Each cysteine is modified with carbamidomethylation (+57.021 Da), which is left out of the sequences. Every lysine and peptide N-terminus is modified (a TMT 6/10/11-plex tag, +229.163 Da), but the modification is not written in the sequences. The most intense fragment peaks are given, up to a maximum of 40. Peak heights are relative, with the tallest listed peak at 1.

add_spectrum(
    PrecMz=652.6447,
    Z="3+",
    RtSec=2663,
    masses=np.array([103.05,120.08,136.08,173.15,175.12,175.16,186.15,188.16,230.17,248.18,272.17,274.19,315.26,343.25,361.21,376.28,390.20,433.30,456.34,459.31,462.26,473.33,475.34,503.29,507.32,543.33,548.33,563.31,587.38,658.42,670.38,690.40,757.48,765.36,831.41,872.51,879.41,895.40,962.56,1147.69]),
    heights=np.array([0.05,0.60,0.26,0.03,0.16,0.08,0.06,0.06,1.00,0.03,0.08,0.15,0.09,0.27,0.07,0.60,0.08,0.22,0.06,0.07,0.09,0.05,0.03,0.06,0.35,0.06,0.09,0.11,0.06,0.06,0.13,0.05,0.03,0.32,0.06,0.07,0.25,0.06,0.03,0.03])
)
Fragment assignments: immonium F = 120.08 | immonium Y = 136.08 | intact tag = 230.17 | b1+ = 361.21 | y1+ = 376.28 | y2-CH4SO+ = 459.31 | b2+ = 462.26 | b3+ = 563.31 | b5+ = 765.36 | b6+ = 879.41
Rank 1: MTTSDNFDEYM(+15.99)K (prob. 90%)
Chemical formula: C78[13C]8H132N16[15N]2O29S2
Precursor mass error: +3.3 ppm
Explained intensity: 56%
Bonds covered: 6 of 11
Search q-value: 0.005
From protein: Fatty acid binding protein 11a (fabp4a, Q66I80)
Location: 11-22
Species: Danio rerio
Precursor neutral mass: 1954.912 Da
Residues the ladder does not order: S4-D5, F7-M11

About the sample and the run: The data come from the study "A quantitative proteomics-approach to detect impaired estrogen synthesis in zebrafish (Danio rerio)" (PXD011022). Sample from Danio rerio. Recorded for this sample: material: testis; time: 21 days exposure. Digestion protease: trypsin. The peptides were measured on Q Exactive.